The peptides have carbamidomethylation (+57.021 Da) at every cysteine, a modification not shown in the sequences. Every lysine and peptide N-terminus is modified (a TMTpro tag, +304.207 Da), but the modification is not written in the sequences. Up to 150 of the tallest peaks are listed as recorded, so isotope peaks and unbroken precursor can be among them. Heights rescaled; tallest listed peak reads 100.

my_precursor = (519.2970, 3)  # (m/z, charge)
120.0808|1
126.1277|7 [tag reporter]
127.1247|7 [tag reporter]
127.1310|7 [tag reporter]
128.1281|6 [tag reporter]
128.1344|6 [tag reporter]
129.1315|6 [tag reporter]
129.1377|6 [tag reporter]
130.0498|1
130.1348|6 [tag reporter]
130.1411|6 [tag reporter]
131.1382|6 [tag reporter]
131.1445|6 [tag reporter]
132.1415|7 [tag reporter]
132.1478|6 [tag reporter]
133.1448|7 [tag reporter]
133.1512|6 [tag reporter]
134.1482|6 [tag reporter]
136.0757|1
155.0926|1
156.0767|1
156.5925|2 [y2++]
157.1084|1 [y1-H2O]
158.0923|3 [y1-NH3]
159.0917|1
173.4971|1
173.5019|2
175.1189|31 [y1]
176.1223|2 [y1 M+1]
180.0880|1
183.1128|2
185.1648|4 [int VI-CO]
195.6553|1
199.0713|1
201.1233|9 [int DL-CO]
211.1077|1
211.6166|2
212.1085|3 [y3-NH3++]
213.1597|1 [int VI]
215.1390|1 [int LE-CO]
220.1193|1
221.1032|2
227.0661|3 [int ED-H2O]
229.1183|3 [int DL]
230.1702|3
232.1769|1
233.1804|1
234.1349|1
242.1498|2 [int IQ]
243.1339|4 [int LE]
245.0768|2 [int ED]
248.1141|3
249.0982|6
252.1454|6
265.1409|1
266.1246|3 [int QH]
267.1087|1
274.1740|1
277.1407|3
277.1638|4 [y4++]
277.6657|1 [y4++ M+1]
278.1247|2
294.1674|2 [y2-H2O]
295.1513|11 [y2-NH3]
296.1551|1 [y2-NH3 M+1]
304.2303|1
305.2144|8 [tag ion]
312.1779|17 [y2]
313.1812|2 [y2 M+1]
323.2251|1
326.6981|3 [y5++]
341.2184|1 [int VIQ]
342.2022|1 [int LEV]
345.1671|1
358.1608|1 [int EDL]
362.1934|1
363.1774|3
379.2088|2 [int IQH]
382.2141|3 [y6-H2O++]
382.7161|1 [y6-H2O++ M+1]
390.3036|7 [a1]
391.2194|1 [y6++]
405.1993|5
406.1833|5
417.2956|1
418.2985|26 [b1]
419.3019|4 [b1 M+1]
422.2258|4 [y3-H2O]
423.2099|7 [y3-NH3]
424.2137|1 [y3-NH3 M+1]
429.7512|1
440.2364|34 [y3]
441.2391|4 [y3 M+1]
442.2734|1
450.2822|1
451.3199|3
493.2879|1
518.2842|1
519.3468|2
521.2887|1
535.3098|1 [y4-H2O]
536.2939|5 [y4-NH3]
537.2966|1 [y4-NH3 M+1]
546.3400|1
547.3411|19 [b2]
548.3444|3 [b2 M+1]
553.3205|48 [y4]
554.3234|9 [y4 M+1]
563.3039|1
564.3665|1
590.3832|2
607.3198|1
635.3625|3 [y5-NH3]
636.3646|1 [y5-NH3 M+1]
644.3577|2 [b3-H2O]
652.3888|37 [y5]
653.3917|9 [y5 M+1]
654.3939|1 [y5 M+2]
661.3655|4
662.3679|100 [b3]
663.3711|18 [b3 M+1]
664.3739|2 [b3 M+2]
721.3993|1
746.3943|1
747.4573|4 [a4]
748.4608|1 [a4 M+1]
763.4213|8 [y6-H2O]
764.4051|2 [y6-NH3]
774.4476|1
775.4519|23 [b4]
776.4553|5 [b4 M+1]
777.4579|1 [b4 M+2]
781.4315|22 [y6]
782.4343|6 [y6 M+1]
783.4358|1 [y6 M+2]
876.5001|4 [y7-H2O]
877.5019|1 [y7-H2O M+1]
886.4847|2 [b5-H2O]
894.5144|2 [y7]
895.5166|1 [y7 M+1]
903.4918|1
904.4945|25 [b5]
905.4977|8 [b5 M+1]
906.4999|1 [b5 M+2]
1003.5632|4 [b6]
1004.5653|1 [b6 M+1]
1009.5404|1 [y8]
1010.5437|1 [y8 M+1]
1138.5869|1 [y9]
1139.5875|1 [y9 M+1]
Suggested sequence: LEDLEVIQHR (confidence 0.99)
Molecular formula: C62[13C]7H115N17[15N]2O21; Monoisotopic mass: 1554.8690 Da; Share of listed intensity explained: 89%; Bonds covered: 9 of 9; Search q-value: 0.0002; Protein: Spectrin beta chain (Sptbn1, A6JQC5); Position in protein: 881-890; Organism: Rattus norvegicus; Observed mass: 1554.869 Da; Residues the ladder does not order: none

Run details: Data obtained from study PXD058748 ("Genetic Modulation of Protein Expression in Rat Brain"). The sample was taken from Rattus norvegicus. The sample: material: whole brain. The proteins had been digested by trypsin. Setup: Orbitrap Fusion, HCD.